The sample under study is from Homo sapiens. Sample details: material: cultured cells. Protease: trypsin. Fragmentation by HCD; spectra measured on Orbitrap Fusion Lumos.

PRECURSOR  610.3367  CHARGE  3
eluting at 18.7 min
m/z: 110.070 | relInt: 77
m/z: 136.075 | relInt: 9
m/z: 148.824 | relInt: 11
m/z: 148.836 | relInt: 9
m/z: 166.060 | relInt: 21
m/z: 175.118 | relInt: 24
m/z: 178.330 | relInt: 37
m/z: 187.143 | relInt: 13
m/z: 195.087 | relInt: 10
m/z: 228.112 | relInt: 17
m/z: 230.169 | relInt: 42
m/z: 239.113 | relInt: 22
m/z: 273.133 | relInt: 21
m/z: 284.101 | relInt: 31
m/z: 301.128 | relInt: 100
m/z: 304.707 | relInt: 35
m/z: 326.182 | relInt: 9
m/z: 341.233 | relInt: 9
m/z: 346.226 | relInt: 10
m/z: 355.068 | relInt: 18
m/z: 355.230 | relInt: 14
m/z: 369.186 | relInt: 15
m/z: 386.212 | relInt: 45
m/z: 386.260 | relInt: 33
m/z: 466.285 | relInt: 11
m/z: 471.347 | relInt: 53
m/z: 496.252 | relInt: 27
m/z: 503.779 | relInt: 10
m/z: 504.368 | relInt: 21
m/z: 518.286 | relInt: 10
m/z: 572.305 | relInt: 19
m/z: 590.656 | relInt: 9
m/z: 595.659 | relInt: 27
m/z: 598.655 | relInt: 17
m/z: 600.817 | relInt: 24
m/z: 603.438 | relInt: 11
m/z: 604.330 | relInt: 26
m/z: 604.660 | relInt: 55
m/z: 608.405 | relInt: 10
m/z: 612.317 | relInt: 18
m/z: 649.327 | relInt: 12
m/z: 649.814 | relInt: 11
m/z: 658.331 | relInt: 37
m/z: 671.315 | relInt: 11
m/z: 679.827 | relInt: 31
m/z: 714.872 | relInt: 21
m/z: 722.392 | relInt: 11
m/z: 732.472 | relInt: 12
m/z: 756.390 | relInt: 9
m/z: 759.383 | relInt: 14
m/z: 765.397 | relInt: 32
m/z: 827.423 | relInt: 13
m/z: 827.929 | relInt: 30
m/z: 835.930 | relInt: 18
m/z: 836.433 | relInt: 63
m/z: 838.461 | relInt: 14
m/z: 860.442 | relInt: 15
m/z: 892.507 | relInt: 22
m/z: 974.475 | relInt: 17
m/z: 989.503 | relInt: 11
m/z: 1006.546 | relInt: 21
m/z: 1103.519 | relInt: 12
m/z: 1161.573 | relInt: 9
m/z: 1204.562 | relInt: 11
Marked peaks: y1 +R = 175.118 | y4 +PGG = 386.212 | y9^2 = 496.252 | y12^2 +HTE = 679.827 | b2 +LK[TMT6plex] = 471.347 | b3 +H = 608.405 | b3^2 = 304.707 | b4^2 +T = 355.230 | b10^2 = 722.392 | y4-NH3 = 369.186 | y6-NH3 = 612.317 | y7-NH3 = 759.383 | y9-NH3 = 974.475 | y10-NH3 = 1103.519 | y11-NH3 = 1204.562 | y12-NH3^2 = 671.315 | b4-H2O^2 = 346.226 | b7-H2O^2 = 518.286 | p-H2O^3 = 604.330 | p-NH3^3 = 604.660 | imm(H) = 110.070 | cleaved tag = 230.169
Ranking:
1) LK[TMT6plex]HTENTFSRPGGR (0.85)
Formula: C76[13C]4H130N25[15N]O23
Precursor mass error: -1.3 ppm
Matched intensity: 40%
Cleavages seen: 6 of 13
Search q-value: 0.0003
Precursor neutral mass: 1827.988 Da
Stretches of unproven order: L1-K2, N6-R10, P11-G13